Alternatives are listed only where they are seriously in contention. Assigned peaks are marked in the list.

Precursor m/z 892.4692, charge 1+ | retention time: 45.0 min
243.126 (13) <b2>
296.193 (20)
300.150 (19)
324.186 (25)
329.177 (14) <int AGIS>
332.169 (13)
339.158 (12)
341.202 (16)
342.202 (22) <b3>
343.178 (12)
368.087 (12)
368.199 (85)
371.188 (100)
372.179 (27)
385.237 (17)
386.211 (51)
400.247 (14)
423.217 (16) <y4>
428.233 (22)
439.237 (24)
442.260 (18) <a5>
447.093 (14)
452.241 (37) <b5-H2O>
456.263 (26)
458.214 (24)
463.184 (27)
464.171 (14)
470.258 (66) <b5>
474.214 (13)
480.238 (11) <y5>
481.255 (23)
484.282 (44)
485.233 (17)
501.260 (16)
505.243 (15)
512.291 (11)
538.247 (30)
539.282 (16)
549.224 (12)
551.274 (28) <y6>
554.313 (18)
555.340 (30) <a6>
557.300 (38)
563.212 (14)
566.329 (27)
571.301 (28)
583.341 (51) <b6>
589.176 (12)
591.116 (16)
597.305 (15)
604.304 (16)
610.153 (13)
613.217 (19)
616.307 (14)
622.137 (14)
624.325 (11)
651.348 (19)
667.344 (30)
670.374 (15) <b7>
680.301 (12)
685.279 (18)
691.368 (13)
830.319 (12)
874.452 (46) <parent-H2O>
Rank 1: ELVAGISGF (confidence 0.65); alternatively ELVQLYQ (confidence 0.30); alternatively LEVQLYQ (confidence 0.05)
Another sequence also explains some of the peaks.

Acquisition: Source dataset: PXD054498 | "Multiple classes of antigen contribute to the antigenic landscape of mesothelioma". The biological source of the sample is Homo sapiens. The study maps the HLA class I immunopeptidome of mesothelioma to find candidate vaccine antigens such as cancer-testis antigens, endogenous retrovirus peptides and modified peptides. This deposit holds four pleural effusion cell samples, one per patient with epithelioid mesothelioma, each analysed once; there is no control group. Sample conditions: material: pleural effusion cells; clinical group: epithelioid malignant pleural mesothelioma; extract: HLA class I peptides (W6/32 immunoprecipitation). No protease step here; the peptides were measured undigested. Instrument = Bruker Daltonics timsTOF series.